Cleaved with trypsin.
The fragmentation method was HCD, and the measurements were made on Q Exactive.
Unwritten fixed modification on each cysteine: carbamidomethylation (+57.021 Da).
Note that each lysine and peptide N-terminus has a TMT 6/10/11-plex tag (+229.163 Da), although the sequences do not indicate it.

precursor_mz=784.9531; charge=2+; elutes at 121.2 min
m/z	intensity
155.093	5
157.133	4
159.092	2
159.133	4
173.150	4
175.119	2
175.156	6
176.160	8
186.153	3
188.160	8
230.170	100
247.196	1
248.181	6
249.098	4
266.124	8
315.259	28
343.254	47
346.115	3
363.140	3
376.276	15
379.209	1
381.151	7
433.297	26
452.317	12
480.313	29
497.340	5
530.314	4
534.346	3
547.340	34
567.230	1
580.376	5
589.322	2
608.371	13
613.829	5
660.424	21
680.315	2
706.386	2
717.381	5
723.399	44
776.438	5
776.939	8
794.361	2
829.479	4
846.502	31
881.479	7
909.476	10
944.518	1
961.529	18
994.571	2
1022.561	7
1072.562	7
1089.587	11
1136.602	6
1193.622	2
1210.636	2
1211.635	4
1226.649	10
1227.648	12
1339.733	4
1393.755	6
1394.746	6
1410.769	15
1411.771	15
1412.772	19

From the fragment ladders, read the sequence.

The precursor at m/z 784.9531 with charge 2+ has a neutral mass of 1567.892 Da.

y-ion series, C-terminus onward, starting at 19.018 (water plus a proton):
y1 376.276: +357.258 = K(+229.16)
y2 433.297: +57.021 = G
y3 547.340: +114.043 = N
y4 660.424: +113.084 = L/I
y5 846.502: +186.078 = W
y6 961.529: +115.027 = D
y7 1089.587: +128.058 = Q
y8 1226.649: +137.062 = H
From: last y ion; to: whole peptide (MH+); difference: 342.25 = L/I with the terminal +229.16

b series, reading in from the N-terminus, initial value a proton (1.007):
b1 343.254: +342.247 = L/I with the terminal +229.16
b2 480.313: +137.059 = H
b3 608.371: +128.058 = Q
b4 723.399: +115.028 = D
b5 909.476: +186.077 = W
b6 1022.561: +113.085 = L/I
b7 1136.602: +114.041 = N
b8 1193.622: +57.020 = G
Subtract the last b ion from the whole peptide (MH+, less water): 357.27 = K(+229.16)

Match: LHQDWLNGK, calculated mass 1567.888 Da. Telling L from I takes more than these masses.

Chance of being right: 0.99
Fragment annotation:
  230.170 whole tag
  343.254 b(1)
  723.399 b(4)
  547.340 y(3)
  846.502 y(5)
  480.313 b(2)
  315.259 a(1)
  433.297 y(2)
  660.424 y(4)
  961.529 y(6)
  376.276 y(1)
  608.371 b(3)
  452.317 a(2)
  1227.648 y(8) M+1
  1089.587 y(7)
  1226.649 y(8)
  909.476 b(5)
  776.939 parent-NH3++ M+1
  266.124 internal HQ
  1072.562 y(7)-NH3
  381.151 internal HQD
  1022.561 b(6)
  881.479 a(5)
  1136.602 b(7)
  580.376 a(3)
  776.438 parent-NH3++
  613.829 y(8)++
  829.479 y(5)-NH3
  530.314 y(3)-NH3
  1193.622 b(8)
  994.571 a(6)
  159.092 immonium W
  567.230 internal HQDW